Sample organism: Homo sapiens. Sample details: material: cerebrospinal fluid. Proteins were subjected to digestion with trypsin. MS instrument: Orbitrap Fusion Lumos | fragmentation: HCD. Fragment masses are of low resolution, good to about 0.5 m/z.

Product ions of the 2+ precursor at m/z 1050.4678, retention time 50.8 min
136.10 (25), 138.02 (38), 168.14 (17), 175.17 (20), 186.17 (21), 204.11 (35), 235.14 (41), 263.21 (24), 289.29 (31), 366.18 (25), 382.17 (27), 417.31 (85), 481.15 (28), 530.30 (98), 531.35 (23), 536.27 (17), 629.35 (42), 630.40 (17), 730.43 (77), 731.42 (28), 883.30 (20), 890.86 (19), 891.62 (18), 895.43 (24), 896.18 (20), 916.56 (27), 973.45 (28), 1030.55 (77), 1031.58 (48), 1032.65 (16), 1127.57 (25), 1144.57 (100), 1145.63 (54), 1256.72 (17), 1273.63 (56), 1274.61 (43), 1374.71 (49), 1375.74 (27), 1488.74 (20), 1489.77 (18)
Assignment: VYCDMNTENGGWTVIQNR
Posterior probability: 0.99
Mods: none
Calculated monoisotopic mass: 2098.9201 Da
Precursor error: +0.5 ppm
Source protein: Fibrinogen beta chain (FGB, P02675)
Species: Homo sapiens
Observed mass: 2098.921 Da
Ions assigned: 136.10 is imm(Y), 175.17 is y1, 235.14 is a2, 263.21 is b2, 289.29 is y2, 366.18 is b3, 417.31 is y3, 481.15 is b4, 530.30 is y4, 531.35 is y4 iso1, 629.35 is y5, 630.40 is y5 iso1, 730.43 is y6, 731.42 is y6 iso1, 916.56 is y7, 973.45 is y8, 1030.55 is y9, 1031.58 is y9 iso1, 1127.57 is y10-17 or b10, 1144.57 is y10, 1145.63 is y10 iso1, 1273.63 is y11, 1274.61 is y11 iso1, 1374.71 is y12, 1375.74 is y12 iso1, 1488.74 is y13, 1489.77 is y13 iso1